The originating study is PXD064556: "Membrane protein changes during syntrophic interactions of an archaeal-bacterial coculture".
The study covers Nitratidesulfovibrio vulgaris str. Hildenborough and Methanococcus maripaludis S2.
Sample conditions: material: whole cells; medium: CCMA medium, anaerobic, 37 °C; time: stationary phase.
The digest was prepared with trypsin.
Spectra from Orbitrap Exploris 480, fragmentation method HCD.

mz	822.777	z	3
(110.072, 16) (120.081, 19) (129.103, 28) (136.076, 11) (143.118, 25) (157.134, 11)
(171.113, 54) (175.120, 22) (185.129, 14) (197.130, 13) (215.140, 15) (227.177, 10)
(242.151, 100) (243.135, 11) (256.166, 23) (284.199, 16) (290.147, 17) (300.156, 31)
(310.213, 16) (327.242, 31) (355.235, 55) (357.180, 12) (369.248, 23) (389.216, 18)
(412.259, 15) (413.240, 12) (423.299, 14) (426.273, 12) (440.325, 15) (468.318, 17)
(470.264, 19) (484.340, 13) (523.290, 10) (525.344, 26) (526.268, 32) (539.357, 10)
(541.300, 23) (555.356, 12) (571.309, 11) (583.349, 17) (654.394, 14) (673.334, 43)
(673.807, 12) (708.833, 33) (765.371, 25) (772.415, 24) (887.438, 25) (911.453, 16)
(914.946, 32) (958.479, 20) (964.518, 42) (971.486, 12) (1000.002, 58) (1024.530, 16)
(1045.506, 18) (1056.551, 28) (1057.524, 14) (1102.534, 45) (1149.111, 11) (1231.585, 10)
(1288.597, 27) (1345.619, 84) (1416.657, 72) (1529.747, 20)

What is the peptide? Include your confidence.
VAALLGLGELLAGGEGSADVFHVDR (confidence 99%)

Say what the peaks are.
110.072 -> imm. H; 120.081 -> imm. F; 143.118 -> a2; 157.134 -> internal-AL-CO; 171.113 -> b2; 175.120 -> y1; 185.129 -> internal-AL; 215.140 -> internal-EL-CO; 227.177 -> internal-LL; 242.151 -> b3; 243.135 -> internal-EL; 256.166 -> internal-AAL; 284.199 -> internal-LLG; 290.147 -> y2; 300.156 -> internal-LGE; 327.242 -> a4; 355.235 -> b4; 357.180 -> internal-GLGE; 369.248 -> internal-AALL; 389.216 -> y3; 413.240 -> internal-LGEL; 440.325 -> a5; 468.318 -> b5; 525.344 -> b6; 526.268 -> y4; 673.334 -> y5; 708.833 -> y14++; 765.371 -> y15++; 772.415 -> y6; 887.438 -> y7; 914.946 -> y18++; 958.479 -> y8; 971.486 -> y19++; 1000.002 -> y20++; 1045.506 -> y9; 1056.551 -> y21++; 1102.534 -> y10; 1231.585 -> y11; 1288.597 -> y12; 1345.619 -> y13; 1416.657 -> y14; 1529.747 -> y15

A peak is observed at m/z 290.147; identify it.
The ion at m/z 290.147 is y2, corresponding to the last 2 residues (DR), charge 1+.